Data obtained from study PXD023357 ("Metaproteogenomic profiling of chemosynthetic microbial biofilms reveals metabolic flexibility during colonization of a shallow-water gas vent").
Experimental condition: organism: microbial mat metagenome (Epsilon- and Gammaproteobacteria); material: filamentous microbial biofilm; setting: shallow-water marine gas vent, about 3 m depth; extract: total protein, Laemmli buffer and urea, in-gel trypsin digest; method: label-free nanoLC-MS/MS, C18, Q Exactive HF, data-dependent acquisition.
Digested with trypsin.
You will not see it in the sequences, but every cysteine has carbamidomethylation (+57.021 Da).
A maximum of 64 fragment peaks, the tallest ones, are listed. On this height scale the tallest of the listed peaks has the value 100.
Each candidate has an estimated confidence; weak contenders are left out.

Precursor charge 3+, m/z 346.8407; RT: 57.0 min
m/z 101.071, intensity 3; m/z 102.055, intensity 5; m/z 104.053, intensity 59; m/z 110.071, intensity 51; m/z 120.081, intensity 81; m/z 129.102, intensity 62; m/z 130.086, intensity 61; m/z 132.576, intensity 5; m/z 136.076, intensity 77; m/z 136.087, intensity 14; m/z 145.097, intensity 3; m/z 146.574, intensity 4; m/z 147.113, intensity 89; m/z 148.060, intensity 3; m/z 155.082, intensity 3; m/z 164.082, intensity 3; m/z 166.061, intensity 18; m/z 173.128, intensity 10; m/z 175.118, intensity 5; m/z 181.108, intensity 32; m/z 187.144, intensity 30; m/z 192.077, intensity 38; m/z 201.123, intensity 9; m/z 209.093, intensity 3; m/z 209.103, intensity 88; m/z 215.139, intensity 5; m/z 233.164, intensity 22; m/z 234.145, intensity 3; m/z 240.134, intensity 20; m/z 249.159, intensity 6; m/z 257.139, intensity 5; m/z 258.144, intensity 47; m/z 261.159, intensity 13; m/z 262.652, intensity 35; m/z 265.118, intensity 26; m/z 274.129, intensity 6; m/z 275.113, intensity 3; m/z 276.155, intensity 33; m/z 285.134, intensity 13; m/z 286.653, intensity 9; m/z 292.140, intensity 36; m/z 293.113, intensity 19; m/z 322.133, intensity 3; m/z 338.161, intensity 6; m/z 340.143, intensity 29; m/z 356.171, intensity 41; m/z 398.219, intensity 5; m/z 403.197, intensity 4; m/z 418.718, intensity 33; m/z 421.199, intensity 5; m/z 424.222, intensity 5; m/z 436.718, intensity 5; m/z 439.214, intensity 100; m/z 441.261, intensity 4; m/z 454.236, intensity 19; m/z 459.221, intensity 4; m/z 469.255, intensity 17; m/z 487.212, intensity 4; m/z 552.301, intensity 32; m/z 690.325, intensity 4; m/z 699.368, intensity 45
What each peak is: 102.055 E immonium | 104.053 M immonium | 110.071 H immonium | 120.081 F immonium | 129.102 y1-H2O | 130.086 y1-NH3 | 136.076 Y immonium | 147.113 y1 | 181.108 internal AH-CO | 209.103 internal AH | 233.164 internal FI-CO | 257.139 internal HF-CO | 258.144 y2-H2O | 261.159 internal FI | 265.118 internal YE-CO | 276.155 y2 | 285.134 internal HF | 293.113 internal YE | 322.133 b3-H2O | 340.143 b3 | 356.171 internal AHF | 398.219 internal HFI | 418.718 y6++ | 424.222 internal FIY | 439.214 y3 | 454.236 y7++ | 469.255 internal AHFI | 487.212 b4 | 552.301 y4 | 699.368 y5
Leading candidate: MAHFIYEK - 0.99
Theoretical neutral mass: 1037.5004 Da; Error: -0.2 ppm; Intensity explained: 79%; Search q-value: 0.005; Measured neutral mass: 1037.500 Da